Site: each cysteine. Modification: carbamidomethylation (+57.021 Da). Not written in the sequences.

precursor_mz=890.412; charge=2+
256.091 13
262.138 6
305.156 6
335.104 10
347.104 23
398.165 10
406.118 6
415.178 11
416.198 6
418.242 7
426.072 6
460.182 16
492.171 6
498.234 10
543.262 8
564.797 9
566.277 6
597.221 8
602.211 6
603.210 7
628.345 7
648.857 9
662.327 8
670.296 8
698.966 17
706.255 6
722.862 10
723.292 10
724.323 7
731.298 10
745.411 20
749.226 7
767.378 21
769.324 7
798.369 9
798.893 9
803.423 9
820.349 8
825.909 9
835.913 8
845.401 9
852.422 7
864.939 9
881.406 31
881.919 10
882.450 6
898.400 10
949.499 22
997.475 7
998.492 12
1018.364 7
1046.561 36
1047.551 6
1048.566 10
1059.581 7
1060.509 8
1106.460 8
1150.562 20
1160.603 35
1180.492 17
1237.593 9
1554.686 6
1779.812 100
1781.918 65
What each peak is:
- 262.14: y2+
- 418.24: y3+
- 745.41: y6+
- 949.50: y8+
- 1046.56: y9+
- 1160.60: y10+
- 347.10: b3+
- 460.18: b4+
- 628.35: y5-H2O+
- 602.21: b5-H2O+
- 1018.36: b9-NH3+
- 881.41: prec-H2O++
- 1779.81: prec+
Assignment: EGCLCNPGFVLDRDK (prob. 99%)
PTMs: only the fixed ones
Chemical formula: C74H118N22O25S2
Theoretical neutral mass: 1778.8080 Da
Share of listed intensity explained: 38%
Bond coverage: 8 of 14
Precursor neutral mass: 1778.809 Da

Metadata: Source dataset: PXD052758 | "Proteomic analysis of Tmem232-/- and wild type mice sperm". The sample was sourced from Mus musculus. Experimental condition: material: sperm from caudal epididymis; time: 8 weeks old; multiplexed genotypes: Tmem232 knockout and wild type. The digest was prepared with trypsin. The data come from timsTOF Pro. These are deconvoluted peaks, so an ion of higher charge, the precursor included, can appear at its 1+ m/z.